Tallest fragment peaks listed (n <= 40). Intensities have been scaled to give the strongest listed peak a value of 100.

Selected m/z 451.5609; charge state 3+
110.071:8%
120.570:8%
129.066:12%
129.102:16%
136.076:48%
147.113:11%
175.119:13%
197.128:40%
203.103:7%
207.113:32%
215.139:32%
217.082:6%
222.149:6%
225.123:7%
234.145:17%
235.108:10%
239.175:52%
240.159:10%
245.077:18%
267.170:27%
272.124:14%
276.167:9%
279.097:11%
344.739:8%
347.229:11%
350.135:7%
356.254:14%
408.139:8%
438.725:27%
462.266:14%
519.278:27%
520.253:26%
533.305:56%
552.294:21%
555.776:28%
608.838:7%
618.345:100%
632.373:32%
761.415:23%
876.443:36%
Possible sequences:
  EIAYDEVAK(cm)TR, probability 75%
Ions assigned:
110.071:8% = ?
120.570:8% = ?
129.066:12% = ?
129.102:16% = ?
136.076:48% = imm(Y)
147.113:11% = ?
175.119:13% = y1
197.128:40% = ?
203.103:7% = ?
207.113:32% = int. AY-CO
215.139:32% = a2
217.082:6% = int. DE-CO
222.149:6% = ?
225.123:7% = b2-H2O
234.145:17% = ?
235.108:10% = int. AY
239.175:52% = ?
240.159:10% = ?
245.077:18% = int. DE
267.170:27% = ?
272.124:14% = ?
276.167:9% = y2
279.097:11% = int. YD
344.739:8% = ?
347.229:11% = ?
350.135:7% = int. AYD
356.254:14% = ?
408.139:8% = int. YDE
438.725:27% = y7++
462.266:14% = y3
519.278:27% = ?
520.253:26% = y8++
533.305:56% = y4
552.294:21% = ?
555.776:28% = y9++
608.838:7% = ?
618.345:100% = ?
632.373:32% = y5
761.415:23% = y6
876.443:36% = y7

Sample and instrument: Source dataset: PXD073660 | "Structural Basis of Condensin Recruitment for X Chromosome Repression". Taxonomy: Caenorhabditis elegans. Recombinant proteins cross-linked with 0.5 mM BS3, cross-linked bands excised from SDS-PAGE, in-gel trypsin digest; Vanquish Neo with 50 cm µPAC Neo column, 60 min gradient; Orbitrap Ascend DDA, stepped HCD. Sample conditions: treatment: BS3 cross-linking; dose: 0.5 mM BS3; extract: in-gel trypsin digest of cross-linked bands. The protein sample was treated with trypsin for digestion. Instrument: Orbitrap Ascend.